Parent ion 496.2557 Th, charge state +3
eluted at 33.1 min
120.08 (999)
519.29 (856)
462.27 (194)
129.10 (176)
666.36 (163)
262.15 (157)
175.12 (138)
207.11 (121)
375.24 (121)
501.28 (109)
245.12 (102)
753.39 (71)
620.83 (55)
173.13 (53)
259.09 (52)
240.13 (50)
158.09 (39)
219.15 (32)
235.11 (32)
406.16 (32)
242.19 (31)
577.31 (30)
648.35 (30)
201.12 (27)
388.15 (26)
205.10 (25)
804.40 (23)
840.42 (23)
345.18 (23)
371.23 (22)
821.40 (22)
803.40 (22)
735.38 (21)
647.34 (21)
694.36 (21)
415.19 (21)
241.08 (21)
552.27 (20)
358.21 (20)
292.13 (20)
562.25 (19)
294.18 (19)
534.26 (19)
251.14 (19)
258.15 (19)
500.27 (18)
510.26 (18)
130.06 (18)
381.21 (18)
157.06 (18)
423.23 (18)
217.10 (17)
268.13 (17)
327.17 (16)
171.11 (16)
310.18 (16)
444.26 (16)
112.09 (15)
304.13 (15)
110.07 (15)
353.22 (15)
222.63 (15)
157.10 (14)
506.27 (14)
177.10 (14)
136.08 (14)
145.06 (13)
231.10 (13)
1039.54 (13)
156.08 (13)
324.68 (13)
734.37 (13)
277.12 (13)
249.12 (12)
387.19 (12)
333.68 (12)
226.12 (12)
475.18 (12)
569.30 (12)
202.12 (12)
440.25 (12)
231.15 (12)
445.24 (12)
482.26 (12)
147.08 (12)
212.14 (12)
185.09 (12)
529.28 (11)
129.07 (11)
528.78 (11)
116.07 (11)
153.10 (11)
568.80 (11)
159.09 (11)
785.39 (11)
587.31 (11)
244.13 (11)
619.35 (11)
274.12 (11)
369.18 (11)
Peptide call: LKEEFSSFGSISR
Est. probability: 98%
Calculated monoisotopic mass: 1485.7464 Da | Mass error: -0.7 ppm | Intensity explained: 80% | Bonds covered: 11 of 12
Assignments: 112.09 imm. R-17, 120.08 imm. F, 145.06 internal GS, 158.09 y1-17, 173.13 internal SI-28, 175.12 y1, 177.10 internal FG-28, 201.12 internal SI, 205.10 internal FG, 207.11 internal FS-28, 217.10 internal FS-18, 222.63 y4-18^2, 231.10 internal EE-28, 235.11 internal FS, 241.08 internal EE-18, 242.19 b2, 245.12 y2-17, 249.12 internal EF-28, 251.14 y5-18^2, 259.09 internal EE, 262.15 y2, 274.12 internal SFG-18, 277.12 internal EF, 292.13 internal SFG, 324.68 y6-18^2, 333.68 y6^2, 345.18 internal GSIS, 353.22 b3-18, 358.21 y3-17, 371.23 b3, 375.24 y3, 388.15 internal EEF-18, 406.16 internal EEF, 444.26 y4-18, 445.24 y4-17, 462.27 y4, 482.26 b4-18, 500.27 b4, 501.28 y5-18, 519.29 y5, 534.26 internal KEEF, 647.34 b5, 648.35 y6-18, 666.36 y6, 734.37 b6, 735.38 y7-18, 753.39 y7, 803.40 b7-18, 821.40 b7, 840.42 y8

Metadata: Note that fragmentation was by HCD. Origin: chemical peptide synthesis.